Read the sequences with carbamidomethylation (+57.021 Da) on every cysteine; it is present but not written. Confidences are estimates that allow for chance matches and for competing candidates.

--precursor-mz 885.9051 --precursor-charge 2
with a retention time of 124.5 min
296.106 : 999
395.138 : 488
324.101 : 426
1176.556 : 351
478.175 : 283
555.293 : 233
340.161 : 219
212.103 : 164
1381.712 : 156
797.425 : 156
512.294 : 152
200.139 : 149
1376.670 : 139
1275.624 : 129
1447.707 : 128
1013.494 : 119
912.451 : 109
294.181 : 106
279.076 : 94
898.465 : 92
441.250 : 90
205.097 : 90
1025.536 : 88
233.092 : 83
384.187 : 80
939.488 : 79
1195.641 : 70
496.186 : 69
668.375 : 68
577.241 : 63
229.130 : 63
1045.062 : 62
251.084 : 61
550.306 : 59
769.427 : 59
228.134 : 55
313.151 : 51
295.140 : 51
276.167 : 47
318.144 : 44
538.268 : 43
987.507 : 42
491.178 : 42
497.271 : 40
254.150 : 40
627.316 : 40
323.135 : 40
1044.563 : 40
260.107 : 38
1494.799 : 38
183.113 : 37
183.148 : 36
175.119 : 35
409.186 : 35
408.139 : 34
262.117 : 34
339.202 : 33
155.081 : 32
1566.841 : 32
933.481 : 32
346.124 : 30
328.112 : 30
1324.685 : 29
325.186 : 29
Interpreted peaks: 200.139 internal IN-CO | 228.134 internal IN | 262.117 internal NF | 294.181 y2 | 296.106 a2 | 324.101 b2 | 328.112 internal DET-H2O | 346.124 internal DET | 395.138 b3 | 408.139 internal YDE | 409.186 internal NFF | 441.250 y3 | 478.175 b4-H2O | 496.186 b4 | 538.268 y4-NH3 | 555.293 y4 | 577.241 b5-H2O | 668.375 y5 | 769.427 y6 | 898.465 y7 | 1013.494 y8 | 1176.556 y9 | 1275.624 y10 | 1376.670 y11 | 1447.707 y12
Proposed sequence: CYATVYDETINFFK
Match confidence: high, 99%
Modified residues: only the fixed ones
Calculated mass: 1769.7971 Da
Matched intensity: 62%
Source protein: Isocitrate dehydrogenase [NADP] (icd, Q5LKR6)
Neutral mass: 1769.796 Da

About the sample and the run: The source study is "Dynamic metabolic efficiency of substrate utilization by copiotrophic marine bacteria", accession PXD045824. The study covers Alteromonas macleodii and Ruegeria pomeroyi DSS-3. Conditions of this sample: strain: DSS-3; material: cells; medium: acetate. Proteolysis: trypsin. Acquisition instrument: Orbitrap Fusion.